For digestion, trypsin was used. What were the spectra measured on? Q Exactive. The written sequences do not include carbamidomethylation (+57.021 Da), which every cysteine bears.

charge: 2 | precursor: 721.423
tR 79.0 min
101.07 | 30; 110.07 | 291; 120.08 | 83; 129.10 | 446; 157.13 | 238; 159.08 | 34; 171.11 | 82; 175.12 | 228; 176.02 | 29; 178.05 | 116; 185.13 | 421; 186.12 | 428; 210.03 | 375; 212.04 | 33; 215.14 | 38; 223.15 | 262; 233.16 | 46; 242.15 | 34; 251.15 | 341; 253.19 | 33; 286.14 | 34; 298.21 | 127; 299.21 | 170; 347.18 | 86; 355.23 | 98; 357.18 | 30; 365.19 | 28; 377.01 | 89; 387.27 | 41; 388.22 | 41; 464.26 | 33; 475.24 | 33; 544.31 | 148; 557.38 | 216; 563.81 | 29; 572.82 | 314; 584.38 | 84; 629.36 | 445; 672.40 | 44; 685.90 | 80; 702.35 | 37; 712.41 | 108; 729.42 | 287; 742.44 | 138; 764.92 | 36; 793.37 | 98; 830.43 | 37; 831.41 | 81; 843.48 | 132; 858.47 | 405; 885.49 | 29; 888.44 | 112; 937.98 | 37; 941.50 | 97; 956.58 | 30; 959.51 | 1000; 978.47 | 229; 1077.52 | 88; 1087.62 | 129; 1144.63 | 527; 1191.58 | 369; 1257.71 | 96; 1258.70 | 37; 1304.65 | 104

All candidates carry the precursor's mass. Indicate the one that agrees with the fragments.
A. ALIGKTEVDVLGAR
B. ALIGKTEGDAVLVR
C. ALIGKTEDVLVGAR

Choice B, ALIGKTEGDAVLVR. The b and y ions that match come to 16 for A, 18 for B and 16 for C.

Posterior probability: 99%
Annotated peaks: 157.13 a2 | 171.11 int IG | 175.12 y1 | 185.13 b2 | 186.12 int GK | 286.14 int DAV | 298.21 b3 | 299.21 int IGK | 355.23 b4 | 387.27 y3 | 544.31 y10(2+) | 557.38 y5 | 563.81 y11-H2O(2+) | 572.82 y11(2+) | 584.38 b6 | 629.36 y12(2+) | 672.40 y6 | 685.90 y13(2+) | 712.41 precursor-H2O(2+) | 729.42 y7 | 858.47 y8 | 941.50 y9-H2O | 959.51 y9 | 1087.62 y10 | 1144.63 y11 | 1257.71 y12
Apparently also in the isolation window: HLNVFEGEQVNR [z=2] - 251.15 b2 | 365.19 b3 | 464.26 b4 | 702.35 y6 | 978.47 y8 | 1077.52 y9 | 1191.58 y10